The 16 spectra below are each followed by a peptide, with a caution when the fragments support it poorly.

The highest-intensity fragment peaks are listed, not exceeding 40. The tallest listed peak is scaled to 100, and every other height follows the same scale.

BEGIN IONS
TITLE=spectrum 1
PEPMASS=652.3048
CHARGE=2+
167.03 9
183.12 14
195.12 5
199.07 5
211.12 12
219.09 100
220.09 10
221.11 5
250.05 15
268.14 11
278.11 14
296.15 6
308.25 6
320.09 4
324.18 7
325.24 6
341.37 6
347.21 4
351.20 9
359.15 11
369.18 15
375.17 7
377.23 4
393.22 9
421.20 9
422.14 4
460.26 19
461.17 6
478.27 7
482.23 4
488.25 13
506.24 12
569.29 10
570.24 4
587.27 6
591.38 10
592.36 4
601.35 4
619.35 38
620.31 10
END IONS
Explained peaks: 219.09 [y2], 619.35 [b6-H3PO4], 506.24 [b5-H3PO4], 359.15 [y4-H2O], 569.29 [y6-H2O], 620.31 [b6-H3PO4 iso1], 393.22 [b4-H3PO4], 587.27 [y6], 296.15 [b3-H3PO4], 199.07 [b2-H3PO4], 377.23 [y4], 320.09 [y3], 570.24 [y6-H2O iso1]
Assignment: ES[+79.9663]PPLLPLGTPC
How sure: 85%
Could also be: ESPPLLPLGT[+79.9663]PC (10%)
Positional isomers that this scan does not fully resolve.

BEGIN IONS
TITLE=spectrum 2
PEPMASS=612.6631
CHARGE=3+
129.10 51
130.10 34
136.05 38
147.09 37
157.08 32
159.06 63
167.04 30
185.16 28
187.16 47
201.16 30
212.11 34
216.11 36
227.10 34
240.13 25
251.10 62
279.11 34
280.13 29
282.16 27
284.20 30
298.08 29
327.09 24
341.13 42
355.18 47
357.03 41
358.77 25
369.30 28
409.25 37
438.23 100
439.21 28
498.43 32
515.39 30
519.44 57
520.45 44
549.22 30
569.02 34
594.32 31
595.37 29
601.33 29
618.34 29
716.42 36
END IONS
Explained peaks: 438.23 [y4], 159.06 [a2], 129.10 [y1-H2O], 187.16 [b2], 341.13 [y3], 147.09 [y1], 716.42 [y6], 569.02 [y10(2+)], 515.39 [b5], 618.34 [y6-H3PO4], 601.33 [y5-H2O], 439.21 [y4 iso1], 358.77 [y6(2+)]
Assignment: SVSQLPSPPLLPT[+79.9663]PPPK selected as M+1
How sure: 99%

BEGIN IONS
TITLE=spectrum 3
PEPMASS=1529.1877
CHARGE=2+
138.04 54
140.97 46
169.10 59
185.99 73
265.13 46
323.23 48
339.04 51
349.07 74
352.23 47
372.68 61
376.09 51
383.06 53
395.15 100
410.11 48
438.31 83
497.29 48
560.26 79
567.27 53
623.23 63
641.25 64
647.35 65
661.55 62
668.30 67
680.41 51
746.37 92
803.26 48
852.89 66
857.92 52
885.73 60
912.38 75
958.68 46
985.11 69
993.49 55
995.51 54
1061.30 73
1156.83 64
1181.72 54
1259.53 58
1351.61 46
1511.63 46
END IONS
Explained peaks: no assignments
Assignment: no reliable match

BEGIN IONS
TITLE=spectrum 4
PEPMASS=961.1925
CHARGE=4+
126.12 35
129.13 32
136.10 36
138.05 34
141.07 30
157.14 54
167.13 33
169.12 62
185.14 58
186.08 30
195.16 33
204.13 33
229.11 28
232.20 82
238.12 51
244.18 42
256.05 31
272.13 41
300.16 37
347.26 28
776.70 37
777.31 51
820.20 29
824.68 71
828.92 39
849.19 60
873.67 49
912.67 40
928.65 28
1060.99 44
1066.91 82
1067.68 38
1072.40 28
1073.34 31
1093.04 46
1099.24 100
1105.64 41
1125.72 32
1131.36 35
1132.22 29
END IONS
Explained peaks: no assignments
Assignment: no confident match

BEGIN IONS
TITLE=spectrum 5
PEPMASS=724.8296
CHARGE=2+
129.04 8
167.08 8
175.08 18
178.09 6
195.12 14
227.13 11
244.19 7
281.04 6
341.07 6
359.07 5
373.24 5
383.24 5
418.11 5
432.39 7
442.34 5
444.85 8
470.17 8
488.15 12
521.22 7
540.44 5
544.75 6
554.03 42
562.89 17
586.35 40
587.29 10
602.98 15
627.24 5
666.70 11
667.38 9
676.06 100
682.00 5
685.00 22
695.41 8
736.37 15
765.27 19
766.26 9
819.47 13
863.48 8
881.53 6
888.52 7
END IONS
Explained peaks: 676.06 [precursor-H3PO4(2+)], 554.03 [y10-H3PO4(2+)], 586.35 [y5], 765.27 [b7-H3PO4], 175.08 [y1], 602.98 [y10(2+)], 488.15 [b4], 227.13 [b2-H2O], 587.29 [y5 iso1], 863.48 [y8-H3PO4 or b7], 470.17 [b4-H2O], 373.24 [y3-NH3], 383.24 [b7-H3PO4(2+)]
Assignment: EDSRPPT[+79.9663]PVSQR
How sure: 95%

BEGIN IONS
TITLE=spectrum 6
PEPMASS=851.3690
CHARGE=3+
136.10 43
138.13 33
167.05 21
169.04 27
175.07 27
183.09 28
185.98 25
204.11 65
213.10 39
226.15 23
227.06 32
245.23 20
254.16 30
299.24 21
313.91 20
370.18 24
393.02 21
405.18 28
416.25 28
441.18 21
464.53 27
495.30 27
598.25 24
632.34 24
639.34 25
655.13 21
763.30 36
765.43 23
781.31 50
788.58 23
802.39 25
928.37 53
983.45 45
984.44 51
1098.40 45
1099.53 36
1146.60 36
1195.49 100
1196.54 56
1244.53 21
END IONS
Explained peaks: no assignments
Assignment: no peptide assigned

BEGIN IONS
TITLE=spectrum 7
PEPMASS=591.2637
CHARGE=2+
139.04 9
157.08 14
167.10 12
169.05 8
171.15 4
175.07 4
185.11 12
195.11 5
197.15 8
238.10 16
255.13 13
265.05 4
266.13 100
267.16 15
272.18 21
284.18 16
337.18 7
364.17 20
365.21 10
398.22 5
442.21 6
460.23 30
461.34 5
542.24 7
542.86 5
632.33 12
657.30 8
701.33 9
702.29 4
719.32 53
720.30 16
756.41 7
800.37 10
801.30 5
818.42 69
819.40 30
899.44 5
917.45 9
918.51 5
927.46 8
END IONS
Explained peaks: 266.13 [b3-H3PO4], 818.42 [y8], 719.32 [y7], 460.23 [y4], 819.40 [y8 iso1], 272.18 [y2], 364.17 [b3], 720.30 [y7 iso1], 157.08 [y1-H2O], 255.13 [y2-NH3], 167.10 [b2-H3PO4], 632.33 [y6], 800.37 [y8-H2O], 701.33 [y7-H2O], 917.45 [y9], 442.21 [y4-H2O], 899.44 [y9-H2O], 918.51 [y9 iso1], 461.34 [y4 iso1], 175.07 [y1], 265.05 [b2]
Assignment: S[+79.9663]PVVSGDTSPR
How sure: 99%

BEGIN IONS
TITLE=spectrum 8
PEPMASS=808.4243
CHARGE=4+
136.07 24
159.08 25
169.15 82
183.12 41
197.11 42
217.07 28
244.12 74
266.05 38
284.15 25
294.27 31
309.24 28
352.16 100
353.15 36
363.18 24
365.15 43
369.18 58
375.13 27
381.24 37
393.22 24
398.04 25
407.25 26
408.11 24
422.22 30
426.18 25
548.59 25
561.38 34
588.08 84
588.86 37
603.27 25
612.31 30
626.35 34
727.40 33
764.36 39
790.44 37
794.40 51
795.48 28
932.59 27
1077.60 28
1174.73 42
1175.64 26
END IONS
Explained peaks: no assignments
Assignment: no confident match

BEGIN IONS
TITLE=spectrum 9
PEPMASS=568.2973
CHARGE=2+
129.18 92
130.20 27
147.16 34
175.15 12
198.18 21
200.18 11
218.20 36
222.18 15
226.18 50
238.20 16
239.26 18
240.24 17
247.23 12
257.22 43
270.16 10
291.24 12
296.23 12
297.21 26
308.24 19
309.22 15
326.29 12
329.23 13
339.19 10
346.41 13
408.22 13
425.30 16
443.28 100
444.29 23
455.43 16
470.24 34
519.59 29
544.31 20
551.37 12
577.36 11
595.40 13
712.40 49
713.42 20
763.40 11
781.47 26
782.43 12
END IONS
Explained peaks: no assignments
Assignment: not identified

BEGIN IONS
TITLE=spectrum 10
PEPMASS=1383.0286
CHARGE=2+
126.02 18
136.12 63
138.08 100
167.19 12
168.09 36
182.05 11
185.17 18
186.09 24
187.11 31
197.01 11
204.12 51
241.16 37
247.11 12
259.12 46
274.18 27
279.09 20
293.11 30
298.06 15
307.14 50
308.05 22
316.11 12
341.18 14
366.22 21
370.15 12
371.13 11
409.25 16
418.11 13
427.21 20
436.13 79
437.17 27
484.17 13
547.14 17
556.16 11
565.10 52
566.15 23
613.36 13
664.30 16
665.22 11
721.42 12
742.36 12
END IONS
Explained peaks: no assignments
Assignment: no peptide assigned

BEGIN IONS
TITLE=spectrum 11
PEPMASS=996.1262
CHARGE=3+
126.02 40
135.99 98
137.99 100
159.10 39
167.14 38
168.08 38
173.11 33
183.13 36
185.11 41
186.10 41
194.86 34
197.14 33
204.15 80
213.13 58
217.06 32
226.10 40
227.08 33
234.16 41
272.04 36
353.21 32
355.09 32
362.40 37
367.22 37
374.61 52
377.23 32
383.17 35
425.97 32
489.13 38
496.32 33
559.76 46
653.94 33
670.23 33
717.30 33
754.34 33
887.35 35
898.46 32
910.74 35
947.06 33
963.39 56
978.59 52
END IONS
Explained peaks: no assignments
Assignment: unassigned

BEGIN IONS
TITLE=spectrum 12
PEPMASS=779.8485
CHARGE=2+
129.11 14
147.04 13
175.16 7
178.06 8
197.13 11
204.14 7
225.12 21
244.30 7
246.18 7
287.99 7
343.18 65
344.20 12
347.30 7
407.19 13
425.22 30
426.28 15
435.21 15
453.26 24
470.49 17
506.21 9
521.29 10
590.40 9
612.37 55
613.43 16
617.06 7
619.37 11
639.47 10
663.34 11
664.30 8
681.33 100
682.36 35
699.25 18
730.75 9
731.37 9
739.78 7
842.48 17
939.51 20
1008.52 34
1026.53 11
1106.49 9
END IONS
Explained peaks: 1008.52 [y10-H3PO4], 425.22 [a4], 453.26 [b4], 699.25 [b6-H2O], 842.48 [y8], 435.21 [b4-H2O], 129.11 [y1-H2O], 147.04 [y1], 619.37 [b6-H3PO4], 521.29 [y5], 730.75 [precursor-H3PO4(2+)], 1106.49 [y10], 246.18 [y2], 347.30 [y3], 617.06 [y12-H3PO4(2+)], 287.99 [a3]
Assignment: IDSHPS[+79.9663]PSHSSTVK
How sure: 95%

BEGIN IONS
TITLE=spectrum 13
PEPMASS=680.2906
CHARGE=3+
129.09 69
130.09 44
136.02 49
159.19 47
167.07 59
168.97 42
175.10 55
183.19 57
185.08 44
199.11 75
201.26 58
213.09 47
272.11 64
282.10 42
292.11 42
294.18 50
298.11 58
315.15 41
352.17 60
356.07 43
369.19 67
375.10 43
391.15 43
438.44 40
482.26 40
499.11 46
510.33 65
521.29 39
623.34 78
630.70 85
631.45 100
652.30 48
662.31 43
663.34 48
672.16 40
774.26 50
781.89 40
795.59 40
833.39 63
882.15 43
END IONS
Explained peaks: no assignments
Assignment: unassigned

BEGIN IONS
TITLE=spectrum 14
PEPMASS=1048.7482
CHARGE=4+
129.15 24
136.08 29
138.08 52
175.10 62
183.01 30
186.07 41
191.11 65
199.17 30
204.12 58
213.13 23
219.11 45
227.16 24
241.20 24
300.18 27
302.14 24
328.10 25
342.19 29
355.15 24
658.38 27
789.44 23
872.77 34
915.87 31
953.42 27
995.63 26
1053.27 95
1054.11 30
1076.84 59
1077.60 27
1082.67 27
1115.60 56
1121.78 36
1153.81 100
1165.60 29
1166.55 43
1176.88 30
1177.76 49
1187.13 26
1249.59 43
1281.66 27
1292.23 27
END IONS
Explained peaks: no assignments
Assignment: not identified

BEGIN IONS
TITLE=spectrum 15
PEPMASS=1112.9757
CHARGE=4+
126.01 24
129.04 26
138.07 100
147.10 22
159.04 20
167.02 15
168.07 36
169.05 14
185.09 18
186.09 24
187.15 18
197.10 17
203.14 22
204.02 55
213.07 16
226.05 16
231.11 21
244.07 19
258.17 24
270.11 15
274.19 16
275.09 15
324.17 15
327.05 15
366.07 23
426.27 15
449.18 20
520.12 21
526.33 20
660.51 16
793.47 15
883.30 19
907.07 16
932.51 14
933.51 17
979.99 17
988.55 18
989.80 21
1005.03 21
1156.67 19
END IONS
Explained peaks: no assignments
Assignment: unidentified

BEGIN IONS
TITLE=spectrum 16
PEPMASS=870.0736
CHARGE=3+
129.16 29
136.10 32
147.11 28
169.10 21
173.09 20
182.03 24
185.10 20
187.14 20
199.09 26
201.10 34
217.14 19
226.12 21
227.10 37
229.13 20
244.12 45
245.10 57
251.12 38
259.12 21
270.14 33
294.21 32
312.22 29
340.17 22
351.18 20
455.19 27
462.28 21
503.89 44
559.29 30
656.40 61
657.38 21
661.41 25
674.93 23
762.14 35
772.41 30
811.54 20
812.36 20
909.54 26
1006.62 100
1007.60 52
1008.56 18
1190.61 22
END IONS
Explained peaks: no assignments
Assignment: unknown

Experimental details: Sample: Mus musculus. Data were collected on Orbitrap Fusion Lumos. Fragment m/z values are accurate only to about 0.5.